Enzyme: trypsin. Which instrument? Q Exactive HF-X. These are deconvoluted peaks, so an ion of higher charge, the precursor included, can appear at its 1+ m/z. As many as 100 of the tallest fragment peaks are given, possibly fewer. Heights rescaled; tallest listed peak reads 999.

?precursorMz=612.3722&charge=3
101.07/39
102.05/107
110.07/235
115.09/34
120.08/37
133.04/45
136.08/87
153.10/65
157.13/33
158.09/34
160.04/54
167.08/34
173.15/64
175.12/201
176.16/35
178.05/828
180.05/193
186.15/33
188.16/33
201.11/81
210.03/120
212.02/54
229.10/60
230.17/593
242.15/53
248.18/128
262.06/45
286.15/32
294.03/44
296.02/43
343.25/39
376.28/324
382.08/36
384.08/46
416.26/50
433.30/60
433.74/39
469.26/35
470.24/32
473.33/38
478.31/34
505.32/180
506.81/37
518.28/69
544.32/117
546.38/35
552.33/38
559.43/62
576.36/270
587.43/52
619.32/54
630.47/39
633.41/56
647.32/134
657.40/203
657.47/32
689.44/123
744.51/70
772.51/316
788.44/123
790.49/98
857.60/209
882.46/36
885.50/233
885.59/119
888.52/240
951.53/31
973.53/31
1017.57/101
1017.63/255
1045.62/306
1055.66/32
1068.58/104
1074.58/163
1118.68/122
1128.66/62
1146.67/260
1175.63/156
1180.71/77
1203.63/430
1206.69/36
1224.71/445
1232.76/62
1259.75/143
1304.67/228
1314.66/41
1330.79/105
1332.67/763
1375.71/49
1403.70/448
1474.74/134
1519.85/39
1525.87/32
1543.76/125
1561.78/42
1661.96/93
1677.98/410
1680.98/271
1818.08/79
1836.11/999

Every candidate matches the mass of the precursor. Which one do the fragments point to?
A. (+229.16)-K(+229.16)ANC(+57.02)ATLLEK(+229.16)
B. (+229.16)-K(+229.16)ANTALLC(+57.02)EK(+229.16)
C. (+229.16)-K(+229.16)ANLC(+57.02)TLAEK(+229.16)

Result: C, (+229.16)-K(+229.16)ANLC(+57.02)TLAEK(+229.16).

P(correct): 99%
Annotation:
y1: 376.28
y2: 505.32
y3: 576.36
y4: 689.44
y5: 790.49
b1: 587.43
b3: 772.51
b4: 885.59
b5: 1045.62
b6: 1146.67
b7: 1259.75
b8: 1330.79
b6-H2O: 1128.66
a1: 559.43
a2: 630.47
a3: 744.51
a4: 857.60
a5: 1017.63
a6: 1118.68
imm(E): 102.05
imm(C(cam)): 133.04
tag ion: 230.17